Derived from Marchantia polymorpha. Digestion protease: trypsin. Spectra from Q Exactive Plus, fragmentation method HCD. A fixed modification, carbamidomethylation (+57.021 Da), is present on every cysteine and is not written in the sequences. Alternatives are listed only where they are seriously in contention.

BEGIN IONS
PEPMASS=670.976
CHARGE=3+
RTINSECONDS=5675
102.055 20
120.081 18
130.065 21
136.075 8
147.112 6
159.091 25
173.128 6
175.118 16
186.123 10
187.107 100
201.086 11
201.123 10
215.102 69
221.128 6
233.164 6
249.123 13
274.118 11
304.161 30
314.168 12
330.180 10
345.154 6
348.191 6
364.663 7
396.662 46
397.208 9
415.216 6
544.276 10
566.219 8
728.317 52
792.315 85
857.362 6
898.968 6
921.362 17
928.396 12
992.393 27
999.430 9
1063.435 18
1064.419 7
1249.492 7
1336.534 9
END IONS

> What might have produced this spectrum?
- DVVTFLSWAAEPEM[+15.9949]DER | 99%

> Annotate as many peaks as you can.
175.118 (y1) | 304.161 (y2) | 566.219 (y4) | 792.315 (y6) | 396.662 (y6^2) | 921.362 (y7) | 992.393 (y8) | 1063.435 (y9) | 1249.492 (y10) | 1336.534 (y11) | 215.102 (b2) | 314.168 (b3) | 415.216 (b4) | 728.317 (y6-CH4SO) | 364.663 (y6-CH4SO^2) | 857.362 (y7-CH4SO) | 928.396 (y8-CH4SO) | 999.430 (y9-CH4SO) | 397.208 (b4-H2O) | 544.276 (b5-H2O) | 187.107 (a2) | 173.128 (VT-CO internal) | 201.086 (AE internal) | 201.123 (VT internal) | 221.128 (TF-CO internal) | 249.123 (TF internal) | 274.118 (SW internal) | 330.180 (VTF-H2O internal) | 345.154 (SWA internal) | 348.191 (VTF internal) | 102.055 (immonium E) | 120.081 (immonium F) | 159.091 (immonium W)